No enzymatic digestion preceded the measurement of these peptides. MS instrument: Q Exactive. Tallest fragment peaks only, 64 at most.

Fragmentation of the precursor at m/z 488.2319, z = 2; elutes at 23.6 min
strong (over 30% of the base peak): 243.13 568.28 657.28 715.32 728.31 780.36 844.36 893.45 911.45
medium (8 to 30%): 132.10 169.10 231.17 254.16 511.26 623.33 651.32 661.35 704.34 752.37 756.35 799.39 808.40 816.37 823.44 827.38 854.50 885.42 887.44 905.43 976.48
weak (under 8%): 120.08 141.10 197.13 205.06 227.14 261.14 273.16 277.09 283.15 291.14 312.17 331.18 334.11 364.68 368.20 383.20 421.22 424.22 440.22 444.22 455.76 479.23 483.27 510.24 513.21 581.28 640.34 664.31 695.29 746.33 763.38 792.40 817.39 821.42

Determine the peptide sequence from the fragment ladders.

Neutral mass 974.449 Da (precursor m/z 488.2319, 2+).

b ions in order from the N-terminus, measured from a proton (1.007):
b2 254.16: +253.15 = a gap consistent with P + R
b3 383.20: +129.04 = E
b4 440.22: +57.02 = G
b5 511.26: +71.04 = A
b6 568.28: +57.02 = G
b7 715.32: +147.04 = M(+15.99)
b8 844.36: +129.04 = E
MH+ less water exceeds the last b ion by 113.09, corresponding to L/I

Putting the steps together: (253.15 Da)EGAGM(+15.99)EL. This is not a full sequence. Read L as L or I.

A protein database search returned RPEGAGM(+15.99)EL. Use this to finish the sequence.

Gap 253.15 -> RP (253.154)
Peptide mass: 974.449 Da (calculated).

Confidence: 0.99
Ions assigned:
* 715.32 = b7
* 844.36 = b8
* 568.28 = b6
* 780.36 = b8-CH4SO
* 243.13 = y2-H2O
* 651.32 = b7-CH4SO
* 132.10 = y1
* 511.26 = b5
* 816.37 = a8
* 254.16 = b2
* 483.27 = a5
* 383.20 = b3
* 334.11 = internal GM(+15.99)E
* 479.23 = prec-H2O++
* 440.22 = b4
* 261.14 = y2